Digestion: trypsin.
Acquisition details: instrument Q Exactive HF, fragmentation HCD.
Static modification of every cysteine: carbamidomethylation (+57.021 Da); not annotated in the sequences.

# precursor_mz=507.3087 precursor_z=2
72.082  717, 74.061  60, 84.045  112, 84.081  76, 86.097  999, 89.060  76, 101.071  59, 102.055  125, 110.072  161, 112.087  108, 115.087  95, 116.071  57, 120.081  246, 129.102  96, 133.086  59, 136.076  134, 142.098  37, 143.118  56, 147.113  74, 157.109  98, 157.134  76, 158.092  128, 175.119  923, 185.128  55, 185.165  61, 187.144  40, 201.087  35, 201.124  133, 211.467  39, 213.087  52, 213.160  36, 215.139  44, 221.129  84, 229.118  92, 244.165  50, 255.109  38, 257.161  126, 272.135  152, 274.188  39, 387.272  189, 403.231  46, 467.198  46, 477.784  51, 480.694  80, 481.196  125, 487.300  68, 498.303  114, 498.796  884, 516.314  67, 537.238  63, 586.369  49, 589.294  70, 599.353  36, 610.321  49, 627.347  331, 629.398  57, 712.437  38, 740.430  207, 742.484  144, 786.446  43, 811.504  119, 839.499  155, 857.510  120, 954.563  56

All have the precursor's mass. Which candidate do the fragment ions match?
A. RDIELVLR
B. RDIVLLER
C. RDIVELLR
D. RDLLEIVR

D, peptide RDLLEIVR. Count the b and y ions that match: 8 for A, 6 for B, 6 for C and 12 for D.

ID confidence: 99%
Fragment assignments:
72.082 → immonium V
84.045 → immonium E-H2O
86.097 → immonium L/I
102.055 → immonium E
112.087 → immonium R-NH3
157.109 → y1-H2O+
158.092 → y1-NH3+
175.119 → y1+
185.165 → internal-IV-CO
201.124 → internal-DL-CO
213.160 → internal-IV
229.118 → internal-DL
255.109 → b2-NH3+
257.161 → y2-NH3+
272.135 → b2+
274.188 → y2+
387.272 → y3+
498.303 → b4+
498.796 → precursor-NH3++
516.314 → y4+
599.353 → a5+
610.321 → b5-NH3+
627.347 → b5+
629.398 → y5+
712.437 → a6+
740.430 → b6+
742.484 → y6+
811.504 → a7+
839.499 → b7+
857.510 → y7+